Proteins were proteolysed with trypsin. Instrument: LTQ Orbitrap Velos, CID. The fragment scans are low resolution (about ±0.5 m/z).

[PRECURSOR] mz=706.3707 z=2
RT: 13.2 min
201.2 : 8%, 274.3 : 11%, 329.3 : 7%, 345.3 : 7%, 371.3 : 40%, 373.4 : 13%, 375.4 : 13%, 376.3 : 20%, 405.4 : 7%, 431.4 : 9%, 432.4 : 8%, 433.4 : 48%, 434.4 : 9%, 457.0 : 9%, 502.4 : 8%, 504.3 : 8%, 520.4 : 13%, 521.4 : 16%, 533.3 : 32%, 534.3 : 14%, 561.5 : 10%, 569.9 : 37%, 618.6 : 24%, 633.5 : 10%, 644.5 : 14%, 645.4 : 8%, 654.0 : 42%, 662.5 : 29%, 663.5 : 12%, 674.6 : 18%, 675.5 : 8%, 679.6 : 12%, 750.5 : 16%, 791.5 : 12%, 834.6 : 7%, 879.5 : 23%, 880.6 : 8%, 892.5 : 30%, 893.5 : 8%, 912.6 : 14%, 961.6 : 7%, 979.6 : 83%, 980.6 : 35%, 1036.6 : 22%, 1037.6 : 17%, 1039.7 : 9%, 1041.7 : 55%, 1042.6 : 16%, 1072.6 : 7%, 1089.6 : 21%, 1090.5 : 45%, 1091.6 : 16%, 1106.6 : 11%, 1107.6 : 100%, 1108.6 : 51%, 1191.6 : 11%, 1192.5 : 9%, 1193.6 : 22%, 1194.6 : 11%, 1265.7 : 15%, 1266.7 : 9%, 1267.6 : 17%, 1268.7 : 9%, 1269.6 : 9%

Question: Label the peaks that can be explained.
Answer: 345.3 [y3+], 533.3 [y5+], 662.5 [y6+], 791.5 [y7+], 892.5 [y8+], 979.6 [y9+], 433.4 [b1+], 520.4 [b2+], 750.5 [b4+], 879.5 [b5+], 644.5 [y6-H2O+], 961.6 [y9-H2O+], 502.4 [b2-H2O+], 405.4 [a1+], 434.4 [b1+ M+1], 534.3 [y5+ M+1], 663.5 [y6+ M+1], 880.6 [b5+ M+1], 893.5 [y8+ M+1], 980.6 [y9+ M+1]

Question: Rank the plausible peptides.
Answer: (+304.21)-QSTEESTIGR, almost certain